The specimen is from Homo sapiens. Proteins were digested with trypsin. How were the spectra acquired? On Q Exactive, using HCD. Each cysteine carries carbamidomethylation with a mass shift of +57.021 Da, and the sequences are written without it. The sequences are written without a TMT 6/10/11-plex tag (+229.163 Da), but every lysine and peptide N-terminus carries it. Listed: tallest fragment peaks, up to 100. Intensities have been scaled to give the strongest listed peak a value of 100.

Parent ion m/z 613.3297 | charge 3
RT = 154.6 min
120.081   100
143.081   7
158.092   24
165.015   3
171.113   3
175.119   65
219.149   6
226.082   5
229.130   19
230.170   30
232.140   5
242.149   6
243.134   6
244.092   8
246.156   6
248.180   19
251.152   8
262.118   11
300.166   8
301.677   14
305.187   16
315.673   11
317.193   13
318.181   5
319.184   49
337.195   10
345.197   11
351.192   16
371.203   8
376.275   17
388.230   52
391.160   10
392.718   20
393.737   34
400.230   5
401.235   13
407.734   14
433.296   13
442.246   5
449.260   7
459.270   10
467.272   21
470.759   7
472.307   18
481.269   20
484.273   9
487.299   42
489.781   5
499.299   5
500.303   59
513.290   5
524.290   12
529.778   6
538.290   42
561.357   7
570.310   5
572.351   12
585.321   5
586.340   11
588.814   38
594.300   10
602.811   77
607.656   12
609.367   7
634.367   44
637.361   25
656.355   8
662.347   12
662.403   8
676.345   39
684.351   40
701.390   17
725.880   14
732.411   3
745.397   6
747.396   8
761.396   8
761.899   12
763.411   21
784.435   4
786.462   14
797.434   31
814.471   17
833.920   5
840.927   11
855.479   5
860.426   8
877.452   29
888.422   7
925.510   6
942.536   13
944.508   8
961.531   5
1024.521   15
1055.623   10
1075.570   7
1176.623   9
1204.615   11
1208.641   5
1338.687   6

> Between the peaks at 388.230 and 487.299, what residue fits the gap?
Here the gap is 99.069, a match for valine (V) with its residue mass of 99.068.

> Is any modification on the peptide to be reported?
No reportable modification.

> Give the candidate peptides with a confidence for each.
DREALFNEFVAAAR (0.99)

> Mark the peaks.
mz,ion
120.08,F immonium
143.08,internal AA
158.09,y1-NH3
171.11,internal VA
175.12,y1
226.08,internal NE-H2O
229.13,y2-NH3
230.17,cleaved tag
242.15,b2-H2O^2
244.09,internal NE
246.16,y2
251.15,b2^2
262.12,internal FN
300.17,y3-NH3
315.67,b3^2
317.19,y3
318.18,internal FVA
345.20,b1
351.19,b4^2
371.20,y4-NH3
388.23,y4
391.16,internal FNE
407.73,b5^2
481.27,b6^2
484.27,b2-NH3
487.30,y5
529.78,b7-NH3^2
538.29,b7^2
594.30,b8-NH3^2
602.81,b8^2
607.66,precursor-NH3^3
634.37,y6
676.35,b9^2
684.35,b4-NH3
725.88,b10^2
745.40,y7-H2O
747.40,y13^2
761.40,b11^2
761.90,b11^2 isotope
763.41,y7
797.43,b5-NH3
860.43,y8-NH3
877.45,y8
944.51,b6-NH3
961.53,b6
1024.52,y9
1075.57,b7
1176.62,a8
1204.62,b8
1208.64,y11